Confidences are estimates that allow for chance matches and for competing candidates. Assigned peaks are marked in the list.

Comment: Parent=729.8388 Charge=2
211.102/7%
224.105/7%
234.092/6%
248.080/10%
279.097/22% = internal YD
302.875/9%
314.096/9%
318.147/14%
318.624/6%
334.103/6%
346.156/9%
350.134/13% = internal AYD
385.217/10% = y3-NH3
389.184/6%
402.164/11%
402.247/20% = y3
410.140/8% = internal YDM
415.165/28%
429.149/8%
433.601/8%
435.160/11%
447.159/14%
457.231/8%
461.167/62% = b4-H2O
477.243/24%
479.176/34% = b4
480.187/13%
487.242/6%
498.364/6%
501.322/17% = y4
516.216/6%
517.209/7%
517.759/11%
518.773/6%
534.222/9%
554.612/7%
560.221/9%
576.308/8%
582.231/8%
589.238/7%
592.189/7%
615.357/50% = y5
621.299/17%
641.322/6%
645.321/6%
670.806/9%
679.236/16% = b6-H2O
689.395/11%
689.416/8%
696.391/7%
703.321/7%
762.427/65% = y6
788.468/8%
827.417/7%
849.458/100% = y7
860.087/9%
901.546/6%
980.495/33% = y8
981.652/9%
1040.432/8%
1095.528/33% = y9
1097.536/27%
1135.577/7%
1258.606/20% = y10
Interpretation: EAYDMSFNVNLR (0.99)
Modified residues: none
Error: +1.5 ppm
Share of listed intensity explained: 52%
Cleavages seen: 8 of 11
Measured neutral mass: 1457.663 Da
Residues the ladder does not order: E1-A2, N10-R12

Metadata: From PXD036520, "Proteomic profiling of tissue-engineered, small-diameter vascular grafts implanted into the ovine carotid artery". The sample comes from Ovis aries. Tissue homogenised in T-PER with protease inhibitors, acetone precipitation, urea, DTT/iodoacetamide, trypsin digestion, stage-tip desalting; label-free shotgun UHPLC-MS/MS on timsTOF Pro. Digestion of the proteins employed trypsin. The experiment used timsTOF Pro as its mass spectrometer.